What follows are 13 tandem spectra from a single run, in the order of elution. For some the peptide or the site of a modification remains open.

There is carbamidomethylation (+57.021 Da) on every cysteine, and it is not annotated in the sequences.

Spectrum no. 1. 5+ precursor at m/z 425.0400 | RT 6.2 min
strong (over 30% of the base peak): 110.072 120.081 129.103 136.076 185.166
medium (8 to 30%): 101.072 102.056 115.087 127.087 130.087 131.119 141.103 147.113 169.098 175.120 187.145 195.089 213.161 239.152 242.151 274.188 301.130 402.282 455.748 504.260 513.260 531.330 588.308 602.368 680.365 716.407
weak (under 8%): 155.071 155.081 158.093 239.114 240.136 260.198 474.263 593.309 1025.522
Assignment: IVLQKYHTIN(deam)GHNAEVRK
Assignment confidence: probable
Other possibilities: -
Chemical formula: C94H153N29O27
Explained intensity: 67%
Backbone bonds with an ion: 8 of 17
Stretches of unproven order: I1-V2, L3-I9, G11-H12, V16-R17
Assignments: 147.113 y1; 402.282 y3; 531.330 y4; 602.368 y5; 716.407 y6; 455.748 y8++; 1025.522 y9; 513.260 y9++; 213.161 b2; 129.103 y1-H2O; 130.087 y1-NH3; 504.260 y9-H2O++; 185.166 a2; 195.089 int(GH); 239.114 int(HT); 242.151 int(LQ); 301.130 int(YH); 101.072 immonium Q; 102.056 immonium E; 110.072 immonium H; 136.076 immonium Y

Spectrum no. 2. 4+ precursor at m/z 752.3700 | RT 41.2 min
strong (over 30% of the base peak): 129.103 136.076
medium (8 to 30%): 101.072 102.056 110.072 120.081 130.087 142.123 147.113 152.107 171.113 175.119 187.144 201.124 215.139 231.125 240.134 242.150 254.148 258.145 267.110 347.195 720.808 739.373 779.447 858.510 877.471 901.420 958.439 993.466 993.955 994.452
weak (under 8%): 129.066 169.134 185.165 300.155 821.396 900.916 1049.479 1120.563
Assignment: LTGIKHELQAN(deam)CYEEVKDRCTLAEK
Assignment confidence: probable
Other possibilities: -
Chemical formula: C127H208N36O44S2
Explained intensity: 74%
Backbone bonds with an ion: 10 of 24
Stretches of unproven order: L1-T2, G3-E7, L8-Q9, C12-Y13, E14-V16, K17-D18, R19-L22, A23-E24
Assignments: 147.113 y1; 347.195 y3; 877.471 y7; 1120.563 y9; 739.373 y12++; 900.916 y14++; 958.439 y15++; 993.955 y16++; 215.139 b2; 779.447 b7; 129.103 y1-H2O; 130.087 y1-NH3; 258.145 y2-H2O; 1049.479 y17-NH3++; 254.148 b3-H2O; 821.396 b14-NH3++; 187.144 a2; 171.113 int(GI); 242.150 int(LQ); 267.110 int(HE); 101.072 immonium Q; 102.056 immonium E; 110.072 immonium H; 136.076 immonium Y; 901.420 y14++ iso1; 994.452 y16++ iso1

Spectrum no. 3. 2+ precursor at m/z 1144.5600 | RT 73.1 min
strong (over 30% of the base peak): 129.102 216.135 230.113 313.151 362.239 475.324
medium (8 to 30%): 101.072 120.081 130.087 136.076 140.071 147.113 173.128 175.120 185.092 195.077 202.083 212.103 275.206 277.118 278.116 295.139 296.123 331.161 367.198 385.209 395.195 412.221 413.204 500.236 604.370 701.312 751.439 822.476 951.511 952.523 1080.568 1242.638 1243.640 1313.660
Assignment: QTTVSNSQ(deam)QAYQEAFEISKK
Assignment confidence: unlikely
Other possibilities: QTTVSNSQQ(deam)AYQEAFEISKK - unlikely; QTTVSNSQQAYQEAFEISKK via the M+1 peak - unlikely; QTTVSN(deam)SQQAYQEAFEISKK - unlikely
Assignments (first sequence): 147.113 y1; 275.206 y2; 362.239 y3; 475.324 y4; 604.370 y5; 751.439 y6; 822.476 y7; 951.511 y8; 1242.638 y10; 1313.660 y11; 230.113 b2; 331.161 b3; 129.102 y1-H2O; 130.087 y1-NH3; 212.103 b2-H2O; 313.151 b3-H2O; 412.221 b4-H2O; 413.204 b4-NH3; 500.236 b5-NH3; 701.312 b7-NH3; 101.072 a1; 202.083 int(SN); 216.135 int(SK); 277.118 int(FE); 120.081 immonium F; 136.076 immonium Y; 1243.640 y10 iso1

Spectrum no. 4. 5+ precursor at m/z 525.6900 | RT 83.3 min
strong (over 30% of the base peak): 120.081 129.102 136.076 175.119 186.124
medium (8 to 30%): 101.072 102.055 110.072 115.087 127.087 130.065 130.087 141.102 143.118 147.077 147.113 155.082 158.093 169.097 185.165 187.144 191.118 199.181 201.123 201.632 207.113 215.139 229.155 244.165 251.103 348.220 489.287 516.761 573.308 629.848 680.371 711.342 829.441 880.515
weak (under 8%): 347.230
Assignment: N(deam)VKGPVREGDVLTLLESEREARR
Assignment confidence: possible
Other possibilities: NVKGPVREGDVLTLLESEREARR via the M+1 peak - unlikely
Assignments (first sequence): 175.119 y1; 201.632 y3++; 516.761 y8++; 573.308 y9++; 629.848 y10++; 680.371 y11++; 158.093 y1-NH3; 102.055 immonium E

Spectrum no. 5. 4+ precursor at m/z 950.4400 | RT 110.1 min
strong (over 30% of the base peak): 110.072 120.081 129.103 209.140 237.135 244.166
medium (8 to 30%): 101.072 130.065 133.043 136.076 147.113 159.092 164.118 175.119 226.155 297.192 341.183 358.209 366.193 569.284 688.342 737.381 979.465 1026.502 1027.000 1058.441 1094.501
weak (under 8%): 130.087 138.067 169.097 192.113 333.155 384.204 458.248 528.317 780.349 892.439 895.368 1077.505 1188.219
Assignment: HVFGQPAKADQCYEDVRVSQTTWDSGFCAVNPK via the M+1 peak
Assignment confidence: possible
Other possibilities: HVFGQPAKADQCYEDVRVSQ(deam)TTWDSGFCAVNPK - unlikely; HVFGQPAKADQ(deam)CYEDVRVSQTTWDSGFCAVNPK - unlikely
Assignments (first sequence): 147.113 y1; 244.166 y2; 358.209 y3; 528.317 y5; 688.342 y6; 892.439 y8; 979.465 y9; 1094.501 y10; 1026.502 y18++; 237.135 b2; 384.204 b3; 569.284 b5; 737.381 b7; 129.103 y1-H2O; 130.087 y1-NH3; 226.155 y2-H2O; 341.183 y3-NH3; 366.193 b3-H2O; 209.140 a2; 169.097 int(PA); 297.192 int(PAK); 333.155 int(FGQ); 101.072 immonium Q; 110.072 immonium H; 120.081 immonium F; 133.043 immonium C(cam); 136.076 immonium Y; 159.092 immonium W; 1027.000 y18++ iso1

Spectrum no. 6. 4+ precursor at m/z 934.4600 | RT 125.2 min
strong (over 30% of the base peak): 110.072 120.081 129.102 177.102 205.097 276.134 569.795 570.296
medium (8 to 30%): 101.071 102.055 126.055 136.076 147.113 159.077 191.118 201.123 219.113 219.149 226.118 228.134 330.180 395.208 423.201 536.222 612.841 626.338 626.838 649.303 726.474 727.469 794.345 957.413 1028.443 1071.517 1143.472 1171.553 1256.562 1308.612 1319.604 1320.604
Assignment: GFAFVTFDDHDTVDKIVVQKYHTINGHNCEVK via the M+1 peak
Assignment confidence: probable
Other possibilities: -
Chemical formula: C167H249N45O51S
Explained intensity: 65%
Backbone bonds with an ion: 9 of 31
Stretches of unproven order: G1-F2, T6-Y21, T23-I24, N25-H27, N28-V31
Assignments: 147.113 y1; 649.303 y5; 957.413 y8; 1171.553 y10; 1308.612 y11; 1071.517 y27+++; 205.097 b2; 276.134 b3; 423.201 b4; 129.102 y1-H2O; 177.102 a2; 395.208 a4; 191.118 int(FA-CO); 201.123 int(VT); 219.113 int(FA); 228.134 int(VQ); 101.071 immonium Q; 102.055 immonium E; 110.072 immonium H; 120.081 immonium F; 136.076 immonium Y

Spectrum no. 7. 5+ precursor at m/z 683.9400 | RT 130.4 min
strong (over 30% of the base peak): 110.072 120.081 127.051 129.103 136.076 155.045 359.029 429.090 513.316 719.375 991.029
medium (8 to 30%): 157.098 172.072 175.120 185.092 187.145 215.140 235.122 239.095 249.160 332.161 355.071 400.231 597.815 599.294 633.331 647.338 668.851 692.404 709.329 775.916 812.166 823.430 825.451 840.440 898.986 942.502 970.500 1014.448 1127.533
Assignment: GNPGSHFCGGTLIHPSFVLTAAHCLRDIPQR
Assignment confidence: probable
Other possibilities: -
Chemical formula: C149H231N47O42S2
Explained intensity: 62%
Backbone bonds with an ion: 13 of 30
Stretches of unproven order: G1-N2, P3-H14, H23-D27, P29-Q30
Assignments: 175.120 y1; 400.231 y3; 513.316 y4; 597.815 y9++; 633.331 y10++; 668.851 y11++; 719.375 y12++; 775.916 y13++; 825.451 y14++; 898.986 y15++; 942.502 y16++; 991.029 y17++; 172.072 b2; 155.045 b2-NH3; 709.329 b14-H2O++; 157.098 int(PS-CO); 185.092 int(PS); 187.145 int(TL-CO); 215.140 int(TL); 235.122 int(HP); 332.161 int(PSF); 110.072 immonium H; 120.081 immonium F

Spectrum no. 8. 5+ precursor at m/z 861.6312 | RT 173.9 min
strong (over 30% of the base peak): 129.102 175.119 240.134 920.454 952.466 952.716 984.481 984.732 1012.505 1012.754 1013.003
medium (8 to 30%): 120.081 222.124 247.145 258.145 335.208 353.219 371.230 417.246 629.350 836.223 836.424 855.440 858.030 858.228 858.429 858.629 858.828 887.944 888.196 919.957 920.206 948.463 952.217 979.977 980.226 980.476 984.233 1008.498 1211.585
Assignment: EKLQEEMLQREEAENTLQSFRQDVDNASLARLDLER
Assignment confidence: possible
Other possibilities: -
Assignments: 175.119 y1; 417.246 y3; 629.350 y11++; 258.145 b2; 371.230 b3; 240.134 b2-H2O; 353.219 b3-H2O; 984.481 b8-NH3; 858.030 precursor-H2O^5; 858.228 precursor-NH3^5; 120.081 immonium F; 858.429 precursor-NH3^5 iso1; 858.629 precursor-NH3^5 iso2; 858.828 precursor-NH3^5 iso3

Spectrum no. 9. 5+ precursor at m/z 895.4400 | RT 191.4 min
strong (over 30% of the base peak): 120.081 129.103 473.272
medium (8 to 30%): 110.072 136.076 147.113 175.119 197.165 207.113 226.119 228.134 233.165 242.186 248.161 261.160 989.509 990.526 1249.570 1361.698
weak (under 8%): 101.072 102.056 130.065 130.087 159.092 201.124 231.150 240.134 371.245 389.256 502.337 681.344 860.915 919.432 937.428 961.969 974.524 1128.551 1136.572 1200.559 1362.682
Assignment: KLFIGGLSFETTDDSLREHFEKWGTLTDCVVM(ox)RDPQTK
Assignment confidence: possible
Other possibilities: -
Assignments: 147.113 y1; 248.161 y2; 473.272 y4; 961.969 y16++; 242.186 b2; 389.256 b3; 502.337 b4; 129.103 y1-H2O; 130.087 y1-NH3; 228.134 y4-H2O++; 371.245 b3-H2O; 101.072 immonium Q; 102.056 immonium E; 110.072 immonium H; 120.081 immonium F; 159.092 immonium W

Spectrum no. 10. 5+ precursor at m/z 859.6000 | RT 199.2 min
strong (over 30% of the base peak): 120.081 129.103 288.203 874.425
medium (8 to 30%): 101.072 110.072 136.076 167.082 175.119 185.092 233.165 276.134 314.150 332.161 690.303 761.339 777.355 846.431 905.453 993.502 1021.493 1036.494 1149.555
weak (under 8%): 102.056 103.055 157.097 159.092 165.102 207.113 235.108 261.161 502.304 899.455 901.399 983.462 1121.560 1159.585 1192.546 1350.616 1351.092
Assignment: FRCPEALFQPSFLGMESCGIHETTFNSIMKCDVDIR via the M+1 peak
Assignment confidence: likely
Other possibilities: FRCPEALFQPSFLGMESCGIHETTFN(deam)SIMKCDVDIR - unlikely
Assignments (first sequence): 175.119 y1; 288.203 y2; 502.304 y4; 777.355 y6; 905.453 y7; 1036.494 y8; 983.462 y16++; 690.303 b5; 761.339 b6; 874.425 b7; 1021.493 b8; 1149.555 b9; 846.431 a7; 993.502 a8; 1121.560 a9; 157.097 int(PS-CO); 167.082 int(PS-H2O); 185.092 int(PS); 207.113 int(SF-CO); 233.165 int(LF-CO); 235.108 int(SF); 261.161 int(LF); 276.134 int(FQ); 314.150 int(PSF-H2O); 332.161 int(PSF); 101.072 immonium Q; 102.056 immonium E; 110.072 immonium H; 120.081 immonium F

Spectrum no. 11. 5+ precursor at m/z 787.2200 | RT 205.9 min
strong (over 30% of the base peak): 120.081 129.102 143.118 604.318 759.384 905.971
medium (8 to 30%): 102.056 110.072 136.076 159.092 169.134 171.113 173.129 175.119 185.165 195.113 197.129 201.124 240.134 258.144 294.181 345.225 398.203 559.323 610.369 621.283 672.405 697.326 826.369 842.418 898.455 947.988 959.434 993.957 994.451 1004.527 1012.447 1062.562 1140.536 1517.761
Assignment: LVKGPDPSSPAFRIEDANLIPPVPDDKFQDLVDAVR via the M+1 peak
Assignment confidence: probable
Other possibilities: -
Chemical formula: C177H280N46O55
Explained intensity: 57%
Backbone bonds with an ion: 9 of 35
Stretches of unproven order: L1-N18, P21-V23, P24-K27, F28-D30, V32-D33, A34-V35
Assignments: 175.119 y1; 345.225 y3; 559.323 y5; 672.405 y6; 1062.562 y9; 1517.761 y13; 759.384 y13++; 905.971 y16++; 604.318 y16+++; 947.988 b18++; 1004.527 b19++; 185.165 a2; 143.118 int(AV-CO); 169.134 int(PV-CO); 171.113 int(AV); 195.113 int(PP); 197.129 int(PV); 294.181 int(PPV); 398.203 int(KGPD); 102.056 immonium E; 120.081 immonium F

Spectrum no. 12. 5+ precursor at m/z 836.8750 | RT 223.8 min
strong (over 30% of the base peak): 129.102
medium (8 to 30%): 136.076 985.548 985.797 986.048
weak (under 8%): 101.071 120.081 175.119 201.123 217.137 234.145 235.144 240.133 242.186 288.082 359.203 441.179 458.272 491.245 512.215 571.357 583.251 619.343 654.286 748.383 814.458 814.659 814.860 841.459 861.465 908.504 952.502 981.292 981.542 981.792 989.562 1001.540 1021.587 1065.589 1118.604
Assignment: LKGDDLQAIKKELTQIKQKVDSLLENLEKIEKEQSK
Assignment confidence: probable
Other possibilities: -
Chemical formula: C183H319N49O61
Explained intensity: 50%
Backbone bonds with an ion: 10 of 35
Stretches of unproven order: L1-K2, G3-Q18, V20-L27, E33-Q34, S35-K36
Assignments: 234.145 y2; 491.245 y4; 619.343 y5; 748.383 y6; 861.465 y7; 989.562 y8; 1118.604 y9; 1001.540 y17++; 1065.589 y18++; 242.186 b2; 1021.587 b27+++; 129.102 y1-H2O; 101.071 immonium Q

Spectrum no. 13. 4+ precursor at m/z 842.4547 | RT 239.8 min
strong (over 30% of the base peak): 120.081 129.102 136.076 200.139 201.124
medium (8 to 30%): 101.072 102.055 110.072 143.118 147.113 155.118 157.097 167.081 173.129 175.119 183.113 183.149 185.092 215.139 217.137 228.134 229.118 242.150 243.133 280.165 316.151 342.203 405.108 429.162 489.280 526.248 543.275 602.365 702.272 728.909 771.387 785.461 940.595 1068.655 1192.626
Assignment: NLSDLIDLVPSLCEDLLSSVDQPLKIARDK
Assignment confidence: probable
Other possibilities: -
Chemical formula: C146H248N38O50S
Explained intensity: 51%
Backbone bonds with an ion: 11 of 29
Stretches of unproven order: N1-L2, S3-L5, I6-D7, L8-V9, P10-L16, S18-D21, P23-K25, A27-D29
Assignments: 147.113 y1; 489.280 y4; 602.365 y5; 940.595 y8; 1068.655 y9; 728.909 y13++; 785.461 y14++; 1192.626 y21++; 228.134 b2; 543.275 b5; 771.387 b7; 129.102 y1-H2O; 526.248 b5-NH3; 200.139 a2; 316.151 int(LSD); 342.203 int(DLI); 405.108 int(CED); 702.272 int(PSLCED); 101.072 immonium Q; 102.055 immonium E

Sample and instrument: Species sampled: Homo sapiens. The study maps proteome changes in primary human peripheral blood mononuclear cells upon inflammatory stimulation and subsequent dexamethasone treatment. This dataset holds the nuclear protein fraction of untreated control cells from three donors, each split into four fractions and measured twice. Experimental condition: material: peripheral blood mononuclear cells; treatment: untreated control; extract: nuclear proteins; method: Q Exactive LC-MS/MS. Protein cleavage by trypsin. Fragmentation: HCD.